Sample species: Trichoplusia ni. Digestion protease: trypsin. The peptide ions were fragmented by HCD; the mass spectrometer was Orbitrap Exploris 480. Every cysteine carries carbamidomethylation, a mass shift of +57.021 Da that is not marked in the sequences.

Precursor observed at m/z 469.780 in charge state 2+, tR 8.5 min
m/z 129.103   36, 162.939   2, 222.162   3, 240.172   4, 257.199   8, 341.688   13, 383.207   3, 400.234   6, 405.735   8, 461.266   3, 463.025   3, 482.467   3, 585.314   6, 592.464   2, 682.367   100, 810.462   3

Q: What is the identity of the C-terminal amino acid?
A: The residue is arginine (R).

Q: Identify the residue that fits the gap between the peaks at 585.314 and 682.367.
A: They sit 97.053 apart, and that matches proline (P) (residue mass 97.053).

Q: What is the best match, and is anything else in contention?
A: KKPGQPGAR
Confidence: very strong

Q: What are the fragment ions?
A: 682.37 y7, 341.69 y7^2, 405.74 y8^2, 257.20 b2, 585.31 y6, 400.23 y4, 240.17 b2-17, 383.21 y4-17, 461.27 precursor-17^2, 810.46 y8

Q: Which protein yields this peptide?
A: Small ribosomal subunit protein uS9m (LOC113495099, A0A7E5VMG1), residues 384 to 392.